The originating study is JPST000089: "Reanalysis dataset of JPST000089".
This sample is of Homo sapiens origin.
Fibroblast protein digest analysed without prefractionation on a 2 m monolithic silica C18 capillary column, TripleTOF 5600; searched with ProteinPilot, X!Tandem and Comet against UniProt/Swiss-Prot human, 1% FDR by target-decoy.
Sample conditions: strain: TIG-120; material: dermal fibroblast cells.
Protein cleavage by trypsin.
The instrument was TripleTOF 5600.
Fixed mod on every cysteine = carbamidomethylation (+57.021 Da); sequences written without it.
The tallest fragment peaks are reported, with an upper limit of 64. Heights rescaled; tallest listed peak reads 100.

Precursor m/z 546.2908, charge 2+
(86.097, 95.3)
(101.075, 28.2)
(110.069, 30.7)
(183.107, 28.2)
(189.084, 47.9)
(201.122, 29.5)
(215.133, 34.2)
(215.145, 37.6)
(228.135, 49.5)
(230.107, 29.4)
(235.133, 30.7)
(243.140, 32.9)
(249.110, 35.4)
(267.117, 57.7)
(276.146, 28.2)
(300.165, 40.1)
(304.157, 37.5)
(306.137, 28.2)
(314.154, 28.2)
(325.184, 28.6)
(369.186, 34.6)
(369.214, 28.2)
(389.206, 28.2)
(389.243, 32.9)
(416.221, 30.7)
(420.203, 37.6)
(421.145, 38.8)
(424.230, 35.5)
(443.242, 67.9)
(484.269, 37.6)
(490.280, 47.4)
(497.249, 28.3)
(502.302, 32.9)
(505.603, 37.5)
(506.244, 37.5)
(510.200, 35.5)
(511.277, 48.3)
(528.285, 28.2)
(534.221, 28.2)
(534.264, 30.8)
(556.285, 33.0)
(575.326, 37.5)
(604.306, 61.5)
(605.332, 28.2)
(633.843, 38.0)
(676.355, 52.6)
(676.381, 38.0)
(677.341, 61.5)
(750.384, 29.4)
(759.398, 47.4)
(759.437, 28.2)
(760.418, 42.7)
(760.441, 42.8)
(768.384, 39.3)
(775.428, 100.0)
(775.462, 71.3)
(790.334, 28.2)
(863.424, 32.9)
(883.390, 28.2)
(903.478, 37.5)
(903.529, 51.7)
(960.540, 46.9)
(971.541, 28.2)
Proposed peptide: STQVWTIEK
How sure: firm, 99%
Elemental formula: C49H78N12O16; Theoretical neutral mass: 1090.5659 Da; Mass error: +1.1 ppm; Intensity explained: 20%; Cleavages seen: 6 of 8; Protein's organism: Homo sapiens
Peak identities:
  775.428 y6
  86.097 immonium L/I
  443.242 y7-H2O^2
  676.355 y5
  189.084 b2
  490.280 y4
  903.478 y7
  389.243 y3
  276.146 y2